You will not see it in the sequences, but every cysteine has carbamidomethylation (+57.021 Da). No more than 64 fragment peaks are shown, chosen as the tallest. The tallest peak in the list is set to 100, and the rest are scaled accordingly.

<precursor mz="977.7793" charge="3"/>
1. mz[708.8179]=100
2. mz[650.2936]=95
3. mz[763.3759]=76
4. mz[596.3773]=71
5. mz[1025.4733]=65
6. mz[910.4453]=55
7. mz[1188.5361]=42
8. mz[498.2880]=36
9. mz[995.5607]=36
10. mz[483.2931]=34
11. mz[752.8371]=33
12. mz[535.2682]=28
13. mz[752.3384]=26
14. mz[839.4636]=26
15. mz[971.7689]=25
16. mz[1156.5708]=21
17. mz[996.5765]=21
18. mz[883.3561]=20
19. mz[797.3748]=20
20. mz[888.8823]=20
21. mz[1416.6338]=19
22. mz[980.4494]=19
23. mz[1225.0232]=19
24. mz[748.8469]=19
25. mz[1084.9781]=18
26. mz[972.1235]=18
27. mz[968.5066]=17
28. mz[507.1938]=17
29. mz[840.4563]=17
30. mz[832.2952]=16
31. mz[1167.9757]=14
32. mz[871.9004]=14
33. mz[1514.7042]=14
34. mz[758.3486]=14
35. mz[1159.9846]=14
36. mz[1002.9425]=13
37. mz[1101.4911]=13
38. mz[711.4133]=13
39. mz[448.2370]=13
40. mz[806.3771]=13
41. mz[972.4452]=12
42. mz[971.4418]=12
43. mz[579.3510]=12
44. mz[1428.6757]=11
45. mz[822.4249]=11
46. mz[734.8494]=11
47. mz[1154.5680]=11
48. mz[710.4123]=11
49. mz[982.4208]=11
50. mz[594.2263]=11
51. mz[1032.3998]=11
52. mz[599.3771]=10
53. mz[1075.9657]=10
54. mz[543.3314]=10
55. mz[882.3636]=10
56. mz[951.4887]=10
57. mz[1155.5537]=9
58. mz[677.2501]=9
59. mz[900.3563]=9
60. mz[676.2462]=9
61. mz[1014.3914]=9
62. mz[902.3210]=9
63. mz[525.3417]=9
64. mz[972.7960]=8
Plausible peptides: {"IAAS(fo)LINEEGEGTDSPMYDFIDSCLR": "likely"}
Observed mass: 2930.316 Da
Identified fragments: 448.24 = y3+, 507.19 = internal-PMYD, 535.27 = y4+, 579.35 = b6-H2O+, 650.29 = y5+, 708.82 = y11++, 711.41 = b7+, 752.34 = y12++, 752.84 = y12++ isotope, 763.38 = y6+, 822.42 = b8-H2O+, 840.46 = b8+, 888.88 = y15++, 910.45 = y7+, 951.49 = b9-H2O+, 971.77 = precursor-H2O+++, 1025.47 = y8+, 1155.55 = b11+, 1167.98 = y20++, 1188.54 = y9+, 1416.63 = y11+

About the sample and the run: Organism: Adineta vaga. Sample conditions: material: whole animal soluble protein extract. The sample was digested using trypsin. Instrument for these spectra: timsTOF Pro.